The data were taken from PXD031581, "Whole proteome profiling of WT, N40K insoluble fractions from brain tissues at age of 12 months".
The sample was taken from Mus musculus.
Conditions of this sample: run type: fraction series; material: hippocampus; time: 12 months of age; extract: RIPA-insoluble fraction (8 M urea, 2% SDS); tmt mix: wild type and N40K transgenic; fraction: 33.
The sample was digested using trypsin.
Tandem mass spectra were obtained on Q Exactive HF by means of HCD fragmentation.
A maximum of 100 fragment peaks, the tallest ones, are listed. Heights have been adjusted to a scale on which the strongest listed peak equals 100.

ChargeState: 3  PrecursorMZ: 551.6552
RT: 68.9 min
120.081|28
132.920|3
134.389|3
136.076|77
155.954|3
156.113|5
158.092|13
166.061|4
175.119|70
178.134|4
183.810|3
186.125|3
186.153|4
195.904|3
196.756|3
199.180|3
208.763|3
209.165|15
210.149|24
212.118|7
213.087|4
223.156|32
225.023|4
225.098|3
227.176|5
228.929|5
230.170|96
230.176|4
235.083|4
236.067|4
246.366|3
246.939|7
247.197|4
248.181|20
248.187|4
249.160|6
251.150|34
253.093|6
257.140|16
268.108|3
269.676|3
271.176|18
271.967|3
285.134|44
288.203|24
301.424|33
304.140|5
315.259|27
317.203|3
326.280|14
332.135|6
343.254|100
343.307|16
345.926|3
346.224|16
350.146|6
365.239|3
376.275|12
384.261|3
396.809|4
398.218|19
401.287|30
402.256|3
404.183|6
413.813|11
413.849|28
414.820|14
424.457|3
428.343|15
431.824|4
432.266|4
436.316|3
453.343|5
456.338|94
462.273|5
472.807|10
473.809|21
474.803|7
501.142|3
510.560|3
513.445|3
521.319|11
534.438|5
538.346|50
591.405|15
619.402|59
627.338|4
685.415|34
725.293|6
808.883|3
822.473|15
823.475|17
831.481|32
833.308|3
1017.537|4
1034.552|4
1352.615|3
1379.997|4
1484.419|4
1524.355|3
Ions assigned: 175.119 is y1 | 288.203 is y2 | 401.287 is y3 | 538.346 is y4 | 269.676 is y4²⁺ | 685.415 is y5 | 822.473 is y6 | 1034.552 is y8 | 343.254 is b1 | 456.338 is b2 | 619.402 is b3 | 831.481 is b5 | 158.092 is y1-NH3 | 271.176 is y2-NH3 | 384.261 is y3-NH3 | 521.319 is y4-NH3 | 315.259 is a1 | 428.343 is a2 | 591.405 is a3 | 199.180 is internal LL-CO | 213.087 is internal PD | 223.156 is internal HL-CO | 225.098 is internal DH-CO | 227.176 is internal LL | 251.150 is internal HL | 253.093 is internal DH | 257.140 is internal HF-CO | 285.134 is internal HF | 350.146 is internal PDH | 398.218 is internal FHL | 120.081 is Imm-F | 136.076 is Imm-Y | 230.170 is whole tag
Suggested sequence: (tmt)-LLYPDHFHLLR
Conf.: very high, 99%
Modified residues: a TMT 6/10/11-plex tag on the N-terminus; Elemental formula: C77[13C]4H122N19[15N]O17; Matched intensity: 68%; Backbone bonds with an ion: 9 of 10; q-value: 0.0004; Taxon: Mus musculus; Neutral mass: 1651.944 Da; Order not shown by the fragments: P4-D5